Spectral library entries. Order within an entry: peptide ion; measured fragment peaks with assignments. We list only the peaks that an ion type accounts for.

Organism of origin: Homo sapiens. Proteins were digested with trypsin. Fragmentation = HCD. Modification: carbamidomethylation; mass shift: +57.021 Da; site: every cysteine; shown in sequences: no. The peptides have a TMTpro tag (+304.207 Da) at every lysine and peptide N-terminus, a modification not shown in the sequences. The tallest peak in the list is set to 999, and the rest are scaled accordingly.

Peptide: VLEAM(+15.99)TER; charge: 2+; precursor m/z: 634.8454
158.092 32 y1-17
175.119 264 y1
304.161 47 y2
376.292 78 a1
388.182 68 y3-17
404.284 123 b1
405.209 43 y3
517.367 43 b2
559.283 160 y5-64
602.846 999 precursor-64^2
618.412 34 a3
625.842 37 precursor-18^2
646.411 114 b3
717.444 77 b4
801.408 70 y7-64
864.486 46 b5
Assignment confidence: high

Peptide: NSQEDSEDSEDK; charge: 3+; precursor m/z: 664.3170
189.087 140 int SE-28
199.071 232 int SE-18
203.066 167 int DS
217.082 290 int SE
305.214 216 intact tag
314.098 357 int EDS-18
332.108 241 int EDS
419.258 512 b1
451.320 575 y1
506.291 462 b2
566.348 999 y2
634.349 616 b3
695.387 191 y3
763.392 355 b4
782.423 382 y4
878.417 469 b5
897.443 182 y5
947.442 164 b6-18
965.451 128 b6
Assignment confidence: high

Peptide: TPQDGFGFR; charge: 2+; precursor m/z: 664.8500
112.087 52 R-17 immonium
120.081 187 F immonium
158.092 91 y1-17
175.119 242 y1
305.216 145 intact tag
341.146 81 int PQD
398.164 47 int PQDG
406.263 260 b1
509.246 47 y4-17
583.298 999 y5
631.369 59 b3
746.401 87 b4
803.421 60 b5
906.405 48 y8-17
923.436 235 y8
Assignment confidence: fairly high

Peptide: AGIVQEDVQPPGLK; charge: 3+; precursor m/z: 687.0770
155.081 158 int PG
167.118 25 int PP-28
187.108 94 int DV-28
195.112 25 int PP
215.103 35 int DV
227.066 45 int ED-18
228.134 160 int VQ
240.098 22 int QE-18
245.077 58 int ED
252.135 43 int PPG
258.108 84 int QE
268.166 36 int PGL
305.215 136 intact tag
348.258 56 a1
355.125 107 int QED-18
359.744 420 y4^2
365.219 34 int PPGL
373.135 153 int QED
376.254 149 b1
408.271 734 y5^2
433.275 249 b2
440.216 26 int DVQP
451.322 545 y1
472.204 53 int VQED
518.364 174 a3
546.359 999 b3
564.407 151 y2
617.434 38 a4
621.427 372 y3
645.427 762 b4
718.480 645 y4
745.492 38 a5
773.486 194 b5
815.532 577 y5
874.536 22 a6
902.528 72 b6
926.568 40 y6-17
927.568 45 y6-17 13C
1000.532 25 b7-17
1001.536 27 b7-17 13C
1017.555 405 b7
1116.626 59 b8
1117.626 75 b8 13C
1216.692 41 a9
1244.687 29 b9
1245.689 37 b9 13C
Assignment confidence: high